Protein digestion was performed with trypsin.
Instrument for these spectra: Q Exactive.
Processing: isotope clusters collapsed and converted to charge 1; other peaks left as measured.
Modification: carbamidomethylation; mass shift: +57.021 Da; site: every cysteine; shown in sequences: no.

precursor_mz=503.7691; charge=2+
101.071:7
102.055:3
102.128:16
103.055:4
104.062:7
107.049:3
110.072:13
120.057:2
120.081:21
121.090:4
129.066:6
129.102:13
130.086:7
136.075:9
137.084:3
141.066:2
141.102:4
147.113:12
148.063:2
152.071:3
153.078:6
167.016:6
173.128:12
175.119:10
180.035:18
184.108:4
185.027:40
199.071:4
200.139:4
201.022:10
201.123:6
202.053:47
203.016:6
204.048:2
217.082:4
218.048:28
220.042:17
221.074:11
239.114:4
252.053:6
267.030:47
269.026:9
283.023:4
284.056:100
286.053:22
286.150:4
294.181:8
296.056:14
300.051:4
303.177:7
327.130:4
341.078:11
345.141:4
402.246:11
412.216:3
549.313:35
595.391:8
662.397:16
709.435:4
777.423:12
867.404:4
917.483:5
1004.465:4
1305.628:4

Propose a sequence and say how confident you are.
AGTDIFVQR (prob. 99%)

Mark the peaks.
y1 175.119, y2 303.177, y3 402.246, y4 549.313, y5 662.397, y6 777.423, b2 129.066, b4 345.141, y2-NH3 286.150, y8-H2O 917.483, b4-H2O 327.130, a2 101.071, imm F 120.081

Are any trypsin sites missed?
Zero missed sites.